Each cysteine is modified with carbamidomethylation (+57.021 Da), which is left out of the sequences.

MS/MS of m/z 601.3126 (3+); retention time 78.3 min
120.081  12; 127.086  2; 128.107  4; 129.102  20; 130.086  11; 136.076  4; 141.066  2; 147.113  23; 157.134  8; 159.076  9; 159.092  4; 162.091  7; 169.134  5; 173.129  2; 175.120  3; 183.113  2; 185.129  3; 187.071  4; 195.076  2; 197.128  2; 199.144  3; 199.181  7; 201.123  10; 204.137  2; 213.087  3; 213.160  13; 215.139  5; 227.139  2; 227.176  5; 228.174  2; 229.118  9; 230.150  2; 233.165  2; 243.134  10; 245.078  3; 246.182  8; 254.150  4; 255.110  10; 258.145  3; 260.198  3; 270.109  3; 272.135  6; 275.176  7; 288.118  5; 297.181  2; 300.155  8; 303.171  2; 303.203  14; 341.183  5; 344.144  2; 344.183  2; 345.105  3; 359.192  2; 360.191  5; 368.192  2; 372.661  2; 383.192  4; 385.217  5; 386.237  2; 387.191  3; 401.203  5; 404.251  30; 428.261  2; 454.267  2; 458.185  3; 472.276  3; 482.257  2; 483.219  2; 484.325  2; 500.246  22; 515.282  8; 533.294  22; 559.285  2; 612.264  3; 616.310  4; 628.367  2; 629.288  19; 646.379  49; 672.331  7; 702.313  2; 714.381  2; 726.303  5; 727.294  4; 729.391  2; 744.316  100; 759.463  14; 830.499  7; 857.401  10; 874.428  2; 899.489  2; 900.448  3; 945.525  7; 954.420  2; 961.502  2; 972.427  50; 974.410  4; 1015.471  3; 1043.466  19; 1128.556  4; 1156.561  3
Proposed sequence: DRLDEDIDAILETGVK (secure)
PTMs: none | Chemical formula: C76H128N20O30 | Explained intensity: 78% | Protein match: Pyridine nucleotide-disulphide oxidoreductase family protein (TDE_1594, Q73MB5) | Organism: Treponema denticola | Neutral mass: 1800.916 Da
Identified fragments: 147.113 (y1), 246.182 (y2), 303.203 (y3), 404.251 (y4), 533.294 (y5), 646.379 (y6), 759.463 (y7), 830.499 (y8), 945.525 (y9), 272.135 (b2), 385.217 (b3), 500.246 (b4), 629.288 (b5), 744.316 (b6), 372.661 (b6 2+), 857.401 (b7), 972.427 (b8), 1043.466 (b9), 129.102 (y1-H2O), 130.086 (y1-NH3), 386.237 (y4-H2O), 515.282 (y5-H2O), 258.145 (y5-H2O 2+), 628.367 (y6-H2O), 255.110 (b2-NH3), 368.192 (b3-NH3), 483.219 (b4-NH3), 612.264 (b5-NH3), 726.303 (b6-H2O), 727.294 (b6-NH3), 954.420 (b8-H2O), 1015.471 (a9), 141.066 (int. TG-H2O), 157.134 (int. AI-CO), 159.076 (int. TG), 185.129 (int. AI), 187.071 (int. DA), 199.181 (int. IL-CO), 201.123 (int. LD-CO), 215.139 (int. LE-CO), 227.176 (int. IL), 229.118 (int. LD), 243.134 (int. LE), 245.078 (int. DE), 270.109 (int. ETG-H2O), 288.118 (int. ETG), 300.155 (int. IDA), 344.144 (int. DID), 344.183 (int. LET), 401.203 (int. LETG)

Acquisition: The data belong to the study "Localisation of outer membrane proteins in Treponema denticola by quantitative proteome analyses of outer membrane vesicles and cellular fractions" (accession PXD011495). The analysed material came from Treponema denticola ATCC 35405. SDS-PAGE for 6 min, in-gel trypsin digestion, Orbitrap (Q Exactive) LC-MS/MS, label-free quantification with MaxQuant. Recorded for this sample: strain: ATCC 35405. Digestion of the proteins employed trypsin. Instrument: Q Exactive, HCD.